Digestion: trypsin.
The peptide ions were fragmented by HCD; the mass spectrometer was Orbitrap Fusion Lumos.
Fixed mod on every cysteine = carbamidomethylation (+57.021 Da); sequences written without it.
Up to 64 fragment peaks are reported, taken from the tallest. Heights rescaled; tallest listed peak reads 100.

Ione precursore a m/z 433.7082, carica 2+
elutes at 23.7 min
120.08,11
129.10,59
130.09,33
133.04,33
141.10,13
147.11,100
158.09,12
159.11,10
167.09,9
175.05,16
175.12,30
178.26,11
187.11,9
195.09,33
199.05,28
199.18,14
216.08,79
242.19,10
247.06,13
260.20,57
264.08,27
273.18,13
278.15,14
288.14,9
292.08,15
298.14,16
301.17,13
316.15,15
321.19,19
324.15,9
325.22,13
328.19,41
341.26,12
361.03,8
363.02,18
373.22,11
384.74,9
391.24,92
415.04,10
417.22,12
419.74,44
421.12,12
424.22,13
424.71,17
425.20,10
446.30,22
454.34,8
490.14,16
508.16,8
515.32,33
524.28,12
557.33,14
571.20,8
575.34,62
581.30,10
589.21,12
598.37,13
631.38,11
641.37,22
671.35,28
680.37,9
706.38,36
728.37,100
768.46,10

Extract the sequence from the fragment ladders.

The precursor sits at m/z 433.7082 with charge 2+, so the neutral mass is 865.402 Da.

The y-ion series, read from the C-terminus, with a start of 19.018 (water plus a proton):
y1 147.11: +128.09 = K
y2 260.20: +113.09 = L/I
y4 446.30: +186.10 = a gap consistent with S + V
y5 575.34: +129.04 = E
y6 706.38: +131.04 = M
Remainder from the last y ion to MH+: 160.03 = C(+57.02)

b series, reading in from the N-terminus, initial value a proton (1.007):
b2 292.08: +291.07 = a gap consistent with C(+57.02) + M
b3 421.12: +129.04 = E
b4 508.16: +87.04 = S
Final b -> MH+ less water: 340.24 = a gap, not read here

From b 508.16, y 260.20 and the neutral mass: 99.06 = V

CMESVIK is the matched peptide, and its calculated mass is 865.404 Da. Note that the steps do not separate L from I.

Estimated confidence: very strong
Marked peaks: {"y1": 147.11, "y5": 575.34, "y1-H2O": 129.10, "y2": 260.20, "y6": 706.38, "a1": 133.04, "y1-NH3": 130.09, "a2": 264.08, "y4": 446.30, "b4-H2O": 490.14, "int ESV-H2O": 298.14, "int ESV": 316.15, "b2": 292.08, "y5-H2O": 557.33, "b5-H2O": 589.21, "b3": 421.12, "y3-H2O": 341.26, "y2-H2O": 242.19, "b4": 508.16}